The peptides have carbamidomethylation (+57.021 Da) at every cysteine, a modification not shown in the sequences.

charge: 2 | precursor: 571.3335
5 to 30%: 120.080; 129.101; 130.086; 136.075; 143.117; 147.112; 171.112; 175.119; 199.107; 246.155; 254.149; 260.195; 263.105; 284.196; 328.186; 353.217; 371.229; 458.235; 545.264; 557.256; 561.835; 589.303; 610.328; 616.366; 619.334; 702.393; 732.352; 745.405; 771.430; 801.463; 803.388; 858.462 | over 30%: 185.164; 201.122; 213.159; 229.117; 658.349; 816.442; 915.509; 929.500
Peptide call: VLASLLSPDAR
Match probability: 99%
Other possibilities: none in contention
Chemical formula: C50H88N14O16; Theoretical neutral mass: 1140.6503 Da; Precursor error: +1.9 ppm; Matched intensity: 35%; Bond coverage: 8 of 10; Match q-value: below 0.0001; From protein: Adenomatous polyposis coli protein-related protein 1 (apr-1, Q21227); Protein positions: 318-328; Residues whose order the peaks leave open: V1-L2, P8-D9
Ion assignments: 175.119 = y1; 185.164 = a2; 213.159 = b2; 246.155 = y2; 284.196 = b3; 353.217 = b4-H2O; 371.229 = b4; 458.235 = y4; 545.264 = y5; 658.349 = y6; 771.430 = y7; 858.462 = y8; 929.500 = y9

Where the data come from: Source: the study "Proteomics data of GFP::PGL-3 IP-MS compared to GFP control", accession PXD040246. Origin (species): Caenorhabditis elegans. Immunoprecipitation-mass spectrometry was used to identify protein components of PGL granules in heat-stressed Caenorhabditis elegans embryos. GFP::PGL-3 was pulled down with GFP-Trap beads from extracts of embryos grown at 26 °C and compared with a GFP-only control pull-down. Sample details: material: embryos; treatment: heat stress (26 °C); extract: GFP-Trap immunoprecipitation. Proteolysis was carried out with trypsin. Spectra were acquired by HCD fragmentation; the instrument was Orbitrap Exploris 480.